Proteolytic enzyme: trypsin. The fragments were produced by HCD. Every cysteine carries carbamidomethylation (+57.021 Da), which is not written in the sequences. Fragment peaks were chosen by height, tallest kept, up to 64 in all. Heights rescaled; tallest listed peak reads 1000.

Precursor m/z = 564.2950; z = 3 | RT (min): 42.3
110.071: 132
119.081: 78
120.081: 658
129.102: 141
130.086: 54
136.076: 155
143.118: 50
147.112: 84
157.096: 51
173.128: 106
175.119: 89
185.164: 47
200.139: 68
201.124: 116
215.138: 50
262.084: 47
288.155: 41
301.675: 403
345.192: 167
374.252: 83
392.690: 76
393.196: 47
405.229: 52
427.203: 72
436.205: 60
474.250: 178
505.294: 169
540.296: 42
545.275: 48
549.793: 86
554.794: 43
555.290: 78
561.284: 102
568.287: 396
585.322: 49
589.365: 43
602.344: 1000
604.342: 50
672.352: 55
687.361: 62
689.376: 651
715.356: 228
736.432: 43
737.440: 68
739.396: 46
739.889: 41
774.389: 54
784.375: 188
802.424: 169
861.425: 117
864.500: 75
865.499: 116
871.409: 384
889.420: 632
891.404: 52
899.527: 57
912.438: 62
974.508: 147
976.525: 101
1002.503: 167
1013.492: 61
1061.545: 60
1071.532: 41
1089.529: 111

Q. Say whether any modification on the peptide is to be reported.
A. No.

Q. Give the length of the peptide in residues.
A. 14 residues long.

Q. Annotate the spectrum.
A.
y1	147.11
y3	374.25
y4	505.29
y5	602.34
y5^2	301.68
y6	689.38
y6^2	345.19
y9	976.53
b3	405.23
b4	568.29
b5	715.36
b7	889.42
b8	1002.50
b9	1089.53
b9^2	545.28
y1-H2O	129.10
y1-NH3	130.09
y5-NH3	585.32
y6-NH3	672.35
b6-H2O	784.38
b6-H2O^2	392.69
b7-H2O	871.41
b7-H2O^2	436.21
b9-H2O	1071.53
a4	540.30
a5	687.36
a7	861.43
a8	974.51
a9	1061.55
int(SL-CO)	173.13
int(SL)	201.12
int(SSL)	288.16
F immonium	120.08
Y immonium	136.08

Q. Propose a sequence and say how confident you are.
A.
1. RFTYFSSLSPMARK	99%

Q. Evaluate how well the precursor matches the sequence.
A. Since the calculated m/z is 564.2960, the error works out to -1.7 ppm.

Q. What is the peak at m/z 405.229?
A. The peak at m/z 405.229 is b3: the first 3 residues (RFT), charge 1+.

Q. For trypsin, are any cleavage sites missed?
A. 2 found, after R1 and R13.